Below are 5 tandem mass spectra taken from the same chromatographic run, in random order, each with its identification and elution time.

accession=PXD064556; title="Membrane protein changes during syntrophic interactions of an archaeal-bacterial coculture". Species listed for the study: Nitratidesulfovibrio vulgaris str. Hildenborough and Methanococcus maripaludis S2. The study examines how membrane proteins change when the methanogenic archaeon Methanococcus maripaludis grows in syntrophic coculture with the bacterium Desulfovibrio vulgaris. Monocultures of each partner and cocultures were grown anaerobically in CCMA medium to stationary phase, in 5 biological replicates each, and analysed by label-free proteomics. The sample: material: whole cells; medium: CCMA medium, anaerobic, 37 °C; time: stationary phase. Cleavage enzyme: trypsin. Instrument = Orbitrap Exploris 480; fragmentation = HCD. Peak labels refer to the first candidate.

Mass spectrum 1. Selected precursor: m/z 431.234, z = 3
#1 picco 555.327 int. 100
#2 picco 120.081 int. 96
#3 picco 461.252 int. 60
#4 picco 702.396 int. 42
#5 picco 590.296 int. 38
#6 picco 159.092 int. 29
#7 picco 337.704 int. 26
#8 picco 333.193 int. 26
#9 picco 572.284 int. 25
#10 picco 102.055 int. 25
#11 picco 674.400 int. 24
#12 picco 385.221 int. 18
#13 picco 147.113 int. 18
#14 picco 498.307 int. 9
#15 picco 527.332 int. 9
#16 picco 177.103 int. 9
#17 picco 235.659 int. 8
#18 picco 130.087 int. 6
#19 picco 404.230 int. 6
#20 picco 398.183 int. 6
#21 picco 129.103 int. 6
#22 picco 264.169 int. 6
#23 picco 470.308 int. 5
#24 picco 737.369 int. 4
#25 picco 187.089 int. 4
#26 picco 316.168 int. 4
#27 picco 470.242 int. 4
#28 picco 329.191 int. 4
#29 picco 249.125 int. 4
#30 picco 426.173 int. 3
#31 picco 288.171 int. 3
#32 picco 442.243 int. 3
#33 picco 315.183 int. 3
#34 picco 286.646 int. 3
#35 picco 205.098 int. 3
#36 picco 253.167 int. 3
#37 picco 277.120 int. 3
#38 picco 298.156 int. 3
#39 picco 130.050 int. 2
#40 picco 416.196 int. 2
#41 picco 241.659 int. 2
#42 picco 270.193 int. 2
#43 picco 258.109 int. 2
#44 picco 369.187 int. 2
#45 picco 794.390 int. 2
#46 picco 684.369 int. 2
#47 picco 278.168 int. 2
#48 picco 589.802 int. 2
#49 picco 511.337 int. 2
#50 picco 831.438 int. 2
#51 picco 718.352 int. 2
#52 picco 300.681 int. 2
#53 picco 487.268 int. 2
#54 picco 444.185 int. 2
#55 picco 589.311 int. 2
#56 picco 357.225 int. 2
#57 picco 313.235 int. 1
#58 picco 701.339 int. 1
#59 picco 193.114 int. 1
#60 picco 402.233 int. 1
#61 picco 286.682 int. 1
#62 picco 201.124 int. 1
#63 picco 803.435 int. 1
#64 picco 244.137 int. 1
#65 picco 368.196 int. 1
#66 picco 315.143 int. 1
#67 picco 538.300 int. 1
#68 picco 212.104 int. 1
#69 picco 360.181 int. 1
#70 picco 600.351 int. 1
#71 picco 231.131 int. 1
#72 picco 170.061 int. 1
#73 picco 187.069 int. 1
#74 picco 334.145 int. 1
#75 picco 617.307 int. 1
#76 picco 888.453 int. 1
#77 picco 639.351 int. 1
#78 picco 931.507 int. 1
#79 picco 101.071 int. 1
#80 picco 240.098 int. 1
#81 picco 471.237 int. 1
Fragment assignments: 147.113 y1, 333.193 y2, 404.230 y3, 461.252 y4, 231.131 y4^2, 590.296 y5, 737.369 y6, 369.187 y6^2, 794.390 y7, 589.802 y10^2, 270.193 b2, 385.221 b3, 193.114 b3^2, 498.307 b4, 555.327 b5, 278.168 b5^2, 702.396 b6, 831.438 b7, 888.453 b8, 129.103 y1-H2O, 130.087 y1-NH3, 315.183 y2-H2O, 316.168 y2-NH3, 572.284 y5-H2O, 286.646 y5-H2O^2, 360.181 y6-H2O^2, 253.167 b2-NH3, 368.196 b3-NH3, 538.300 b5-NH3, 357.225 a3, 470.308 a4, 527.332 a5, 674.400 a6, 177.103 internal-GF-CO, 205.098 internal-GF, 240.098 internal-EGA-H2O, 249.125 internal-FE-CO, 258.109 internal-EGA, 277.120 internal-FE, 442.243 internal-RDLG, 102.055 imm. E, 120.081 imm. F, 159.092 imm. W
Sequence: IRDLGFEGAWK [99%]
Eluted at 27.1 min

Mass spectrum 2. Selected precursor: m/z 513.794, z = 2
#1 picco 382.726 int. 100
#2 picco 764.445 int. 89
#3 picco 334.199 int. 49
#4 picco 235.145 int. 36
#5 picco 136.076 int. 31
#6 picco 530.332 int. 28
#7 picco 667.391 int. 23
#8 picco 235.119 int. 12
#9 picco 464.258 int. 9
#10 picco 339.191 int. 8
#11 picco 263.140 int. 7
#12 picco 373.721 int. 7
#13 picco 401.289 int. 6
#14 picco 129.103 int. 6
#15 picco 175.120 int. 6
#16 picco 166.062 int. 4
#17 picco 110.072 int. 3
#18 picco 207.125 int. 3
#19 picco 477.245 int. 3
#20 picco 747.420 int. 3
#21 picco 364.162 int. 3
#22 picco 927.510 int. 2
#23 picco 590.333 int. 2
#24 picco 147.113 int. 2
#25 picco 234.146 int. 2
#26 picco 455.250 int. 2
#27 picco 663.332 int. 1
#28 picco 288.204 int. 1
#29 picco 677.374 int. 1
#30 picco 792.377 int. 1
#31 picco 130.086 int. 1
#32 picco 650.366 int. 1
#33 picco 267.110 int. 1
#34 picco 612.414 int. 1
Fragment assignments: 175.120 y1, 288.204 y2, 401.289 y3, 530.332 y4, 667.391 y5, 334.199 y5^2, 764.445 y6, 382.726 y6^2, 927.510 y7, 464.258 y7^2, 263.140 b2, 650.366 y5-NH3, 747.420 y6-NH3, 373.721 y6-H2O^2, 455.250 y7-H2O^2, 235.145 a2, 207.125 internal-PH-CO, 235.119 internal-PH, 267.110 internal-HE, 364.162 internal-PHE, 477.245 internal-PHEI, 590.333 internal-PHEIL, 110.072 imm. H, 136.076 imm. Y
Sequence: VYPHEILR [99%]
Eluted at 15.4 min

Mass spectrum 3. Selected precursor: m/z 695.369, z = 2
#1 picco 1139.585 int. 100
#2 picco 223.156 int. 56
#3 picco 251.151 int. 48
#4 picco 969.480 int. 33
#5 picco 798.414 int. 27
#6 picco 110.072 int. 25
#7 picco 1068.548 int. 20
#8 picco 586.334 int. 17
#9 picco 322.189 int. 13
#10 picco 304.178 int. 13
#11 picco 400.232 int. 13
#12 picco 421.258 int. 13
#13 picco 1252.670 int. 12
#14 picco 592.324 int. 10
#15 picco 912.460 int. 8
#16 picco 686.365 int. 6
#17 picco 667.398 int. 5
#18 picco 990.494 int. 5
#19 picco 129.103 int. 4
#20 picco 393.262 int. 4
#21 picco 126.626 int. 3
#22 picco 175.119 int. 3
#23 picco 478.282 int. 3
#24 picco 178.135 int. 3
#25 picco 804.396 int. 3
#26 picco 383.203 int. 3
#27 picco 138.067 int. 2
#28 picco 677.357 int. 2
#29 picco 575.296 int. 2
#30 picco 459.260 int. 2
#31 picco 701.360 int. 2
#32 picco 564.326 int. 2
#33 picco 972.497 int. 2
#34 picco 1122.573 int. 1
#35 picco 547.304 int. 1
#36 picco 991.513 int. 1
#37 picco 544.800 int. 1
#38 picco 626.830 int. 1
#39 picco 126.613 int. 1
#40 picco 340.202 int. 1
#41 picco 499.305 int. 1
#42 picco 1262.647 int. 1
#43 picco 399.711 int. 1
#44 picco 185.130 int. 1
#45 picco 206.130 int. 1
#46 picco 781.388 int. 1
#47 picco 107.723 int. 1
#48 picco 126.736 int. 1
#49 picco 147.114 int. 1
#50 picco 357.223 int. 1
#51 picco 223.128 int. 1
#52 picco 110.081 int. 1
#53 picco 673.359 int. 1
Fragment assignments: 175.119 y1, 400.232 y4, 499.305 y5, 586.334 y6, 701.360 y7, 798.414 y8, 399.711 y8^2, 912.460 y9, 969.480 y10, 1068.548 y11, 1139.585 y12, 1252.670 y13, 251.151 b2, 322.189 b3, 421.258 b4, 478.282 b5, 592.324 b6, 804.396 b8, 383.203 y4-NH3, 781.388 y8-NH3, 304.178 b3-H2O, 575.296 b6-NH3, 972.497 b10-H2O, 223.156 a2, 393.262 a4, 564.326 a6, 686.365 parent-H2O^2, 185.130 internal-IA, 110.072 imm. H
Sequence: HIAVGNPDSVPAGR [99%]
Eluted at 12.8 min

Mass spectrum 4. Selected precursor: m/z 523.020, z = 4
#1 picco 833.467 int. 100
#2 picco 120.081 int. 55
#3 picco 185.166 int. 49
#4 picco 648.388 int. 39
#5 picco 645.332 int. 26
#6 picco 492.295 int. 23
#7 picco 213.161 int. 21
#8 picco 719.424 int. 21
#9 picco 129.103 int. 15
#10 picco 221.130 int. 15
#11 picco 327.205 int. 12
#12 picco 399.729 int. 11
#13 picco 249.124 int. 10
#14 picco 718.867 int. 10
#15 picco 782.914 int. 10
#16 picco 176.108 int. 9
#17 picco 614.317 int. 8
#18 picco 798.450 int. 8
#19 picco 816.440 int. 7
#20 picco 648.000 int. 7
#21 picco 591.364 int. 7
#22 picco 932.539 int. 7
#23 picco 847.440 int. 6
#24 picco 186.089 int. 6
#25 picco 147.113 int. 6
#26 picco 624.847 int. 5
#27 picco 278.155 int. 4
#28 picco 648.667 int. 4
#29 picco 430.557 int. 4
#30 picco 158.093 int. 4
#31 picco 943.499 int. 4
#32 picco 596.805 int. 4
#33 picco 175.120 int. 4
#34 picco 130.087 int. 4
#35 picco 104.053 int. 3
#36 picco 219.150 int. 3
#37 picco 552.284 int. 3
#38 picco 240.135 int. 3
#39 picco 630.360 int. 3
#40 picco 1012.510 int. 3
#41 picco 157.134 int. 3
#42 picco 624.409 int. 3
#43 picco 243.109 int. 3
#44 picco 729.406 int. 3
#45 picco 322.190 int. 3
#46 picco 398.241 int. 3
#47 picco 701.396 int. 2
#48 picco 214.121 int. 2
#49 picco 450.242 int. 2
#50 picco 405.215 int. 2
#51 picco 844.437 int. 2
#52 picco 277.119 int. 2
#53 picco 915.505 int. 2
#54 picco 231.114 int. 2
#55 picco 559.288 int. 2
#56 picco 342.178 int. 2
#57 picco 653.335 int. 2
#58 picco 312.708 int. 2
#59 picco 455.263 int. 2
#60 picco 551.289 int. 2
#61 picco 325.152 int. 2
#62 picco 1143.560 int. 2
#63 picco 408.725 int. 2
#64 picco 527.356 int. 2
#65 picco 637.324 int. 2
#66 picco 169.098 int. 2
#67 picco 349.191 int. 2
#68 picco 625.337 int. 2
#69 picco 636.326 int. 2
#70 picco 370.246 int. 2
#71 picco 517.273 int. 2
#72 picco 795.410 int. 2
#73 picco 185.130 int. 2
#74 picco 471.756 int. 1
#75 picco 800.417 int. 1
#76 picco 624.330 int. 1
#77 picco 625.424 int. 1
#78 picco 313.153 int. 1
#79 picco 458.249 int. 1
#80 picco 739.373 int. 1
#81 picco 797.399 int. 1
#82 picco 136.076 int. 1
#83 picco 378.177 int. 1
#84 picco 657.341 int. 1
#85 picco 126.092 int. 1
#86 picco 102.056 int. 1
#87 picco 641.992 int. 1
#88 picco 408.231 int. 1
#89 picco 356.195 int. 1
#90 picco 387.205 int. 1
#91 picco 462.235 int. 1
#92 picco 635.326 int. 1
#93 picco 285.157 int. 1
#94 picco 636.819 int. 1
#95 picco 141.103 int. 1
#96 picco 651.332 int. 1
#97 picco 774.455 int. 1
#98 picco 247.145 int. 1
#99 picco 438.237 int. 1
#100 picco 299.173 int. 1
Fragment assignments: 147.113 y1, 278.155 y2, 349.191 y3, 450.242 y4, 551.289 y5, 596.805 y11^2, 645.332 y12^2, 430.557 y12^3, 718.867 y13^2, 782.914 y14^2, 847.440 y15^2, 614.317 y16^3, 648.000 y17^3, 249.124 b2, 653.335 b5, 129.103 y1-H2O, 130.087 y1-NH3, 559.288 y10-H2O^2, 636.326 y12-H2O^2, 636.819 y12-NH3^2, 231.114 b2-H2O, 635.326 b5-H2O, 221.130 a2, 625.337 a5, 387.205 internal-FEK-H2O, 405.215 internal-FEK, 552.284 internal-FEKF, 102.056 imm. E, 104.053 imm. M, 120.081 imm. F, 637.324 y12-NH3^2+i
Sequence: FTFEKFPGARDELTTAMK [99%]
Probably mixed in: LVNAGVGIFR/2 at m/z 523.32, with 175.120 y1, 213.161 b2, 322.190 y2, 327.205 b3, 398.241 b4, 455.263 b5, 492.295 y4, 591.364 y5, 648.388 y6, 719.424 y7, 833.467 y8, 932.539 y9
Eluted at 28.3 min

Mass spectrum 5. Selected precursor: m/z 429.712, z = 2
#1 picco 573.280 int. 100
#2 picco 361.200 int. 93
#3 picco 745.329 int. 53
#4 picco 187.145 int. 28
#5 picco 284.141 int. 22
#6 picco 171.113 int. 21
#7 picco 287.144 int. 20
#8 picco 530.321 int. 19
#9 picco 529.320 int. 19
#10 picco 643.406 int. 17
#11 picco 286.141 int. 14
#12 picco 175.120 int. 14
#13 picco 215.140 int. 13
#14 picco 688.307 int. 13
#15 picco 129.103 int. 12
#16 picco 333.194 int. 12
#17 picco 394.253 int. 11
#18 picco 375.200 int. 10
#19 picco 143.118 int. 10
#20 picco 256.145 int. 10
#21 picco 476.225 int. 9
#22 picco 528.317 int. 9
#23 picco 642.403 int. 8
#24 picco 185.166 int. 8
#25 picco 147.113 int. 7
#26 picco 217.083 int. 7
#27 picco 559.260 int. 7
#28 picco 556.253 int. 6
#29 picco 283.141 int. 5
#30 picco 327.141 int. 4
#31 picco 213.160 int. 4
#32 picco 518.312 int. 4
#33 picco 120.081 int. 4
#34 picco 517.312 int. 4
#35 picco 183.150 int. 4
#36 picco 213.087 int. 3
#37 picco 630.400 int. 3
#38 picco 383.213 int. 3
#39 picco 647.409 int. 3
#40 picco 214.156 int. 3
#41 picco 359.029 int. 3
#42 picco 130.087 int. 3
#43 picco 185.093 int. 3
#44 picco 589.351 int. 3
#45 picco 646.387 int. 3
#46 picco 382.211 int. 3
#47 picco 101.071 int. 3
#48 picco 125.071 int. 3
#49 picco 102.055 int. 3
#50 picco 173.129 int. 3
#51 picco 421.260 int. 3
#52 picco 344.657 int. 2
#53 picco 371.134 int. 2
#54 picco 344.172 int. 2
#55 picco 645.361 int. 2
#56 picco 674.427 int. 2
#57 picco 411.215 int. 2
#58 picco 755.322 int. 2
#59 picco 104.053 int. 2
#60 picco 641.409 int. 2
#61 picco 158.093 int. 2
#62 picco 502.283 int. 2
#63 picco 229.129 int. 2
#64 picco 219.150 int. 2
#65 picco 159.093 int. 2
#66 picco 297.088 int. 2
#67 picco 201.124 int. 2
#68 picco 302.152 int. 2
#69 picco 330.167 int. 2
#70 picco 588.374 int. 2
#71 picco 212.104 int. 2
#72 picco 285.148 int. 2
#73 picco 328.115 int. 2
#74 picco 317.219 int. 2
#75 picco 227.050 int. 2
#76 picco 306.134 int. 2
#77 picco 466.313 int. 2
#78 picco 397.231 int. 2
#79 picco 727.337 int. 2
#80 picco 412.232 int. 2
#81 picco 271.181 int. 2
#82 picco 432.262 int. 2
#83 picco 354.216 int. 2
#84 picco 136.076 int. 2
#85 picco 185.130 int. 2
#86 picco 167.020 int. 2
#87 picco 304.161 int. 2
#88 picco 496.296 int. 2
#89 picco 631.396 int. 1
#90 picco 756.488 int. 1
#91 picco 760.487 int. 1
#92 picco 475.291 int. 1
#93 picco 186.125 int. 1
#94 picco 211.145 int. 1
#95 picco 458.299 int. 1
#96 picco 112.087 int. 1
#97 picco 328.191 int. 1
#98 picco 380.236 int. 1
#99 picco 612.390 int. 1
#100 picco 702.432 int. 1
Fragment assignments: 175.120 y1, 361.200 y2, 476.225 y3, 573.280 y4, 287.144 y4^2, 688.307 y5, 344.657 y5^2, 745.329 y6, 171.113 b2, 286.141 b3, 158.093 y1-NH3, 344.172 y2-NH3, 556.253 y4-NH3, 143.118 a2, 185.093 internal-DP-CO, 213.087 internal-DP, 328.115 internal-DPD, 112.087 imm. R-NH3, 159.093 imm. W
Sequence: LGDPDWR [99%]
Eluted at 19.0 min